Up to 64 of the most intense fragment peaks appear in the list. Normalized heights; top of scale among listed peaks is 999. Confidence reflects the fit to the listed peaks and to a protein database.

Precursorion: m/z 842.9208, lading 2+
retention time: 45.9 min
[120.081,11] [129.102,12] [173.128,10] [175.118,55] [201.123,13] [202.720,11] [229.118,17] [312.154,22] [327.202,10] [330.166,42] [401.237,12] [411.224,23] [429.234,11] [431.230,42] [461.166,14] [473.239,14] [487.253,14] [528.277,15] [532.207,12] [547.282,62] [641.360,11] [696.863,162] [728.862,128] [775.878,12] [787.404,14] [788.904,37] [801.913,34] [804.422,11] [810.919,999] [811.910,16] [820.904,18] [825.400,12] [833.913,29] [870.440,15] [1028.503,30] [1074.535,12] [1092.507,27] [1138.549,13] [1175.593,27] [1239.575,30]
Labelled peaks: prec-CH4SO²⁺ 810.919 | y13-CH4SO²⁺ 696.863 | y13²⁺ 728.862 | y5 547.282 | y1 175.118 | b3 330.166 | y11-NH3 1239.575 | prec-H2O²⁺ 833.913 | y10-NH3 1092.507 | b4-H2O 411.224 | b3-H2O 312.154 | b2 229.118 | y7-NH3 787.404 | a2 201.123 | b10 1138.549 | a4 401.237 | imm(F) 120.081 | y7 804.422 | b4 429.234
Sequence: LDTVFGTM(ox)TRPSSTR
Reliability: 90%
Next best: none
Modified residues: oxidation on M8 | Formula: C70H117N21O25S | Precursor mass error: +1.2 ppm | Share of listed intensity explained: 82% | Protein match: Large ribosomal subunit protein uL4 C-terminal domain-containing protein (PANT1444_LOCUS7470, A0A7S0EDW9)

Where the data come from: Sample conditions: method: Q Exactive HF. Proteins were digested with trypsin. Fragmentation: HCD.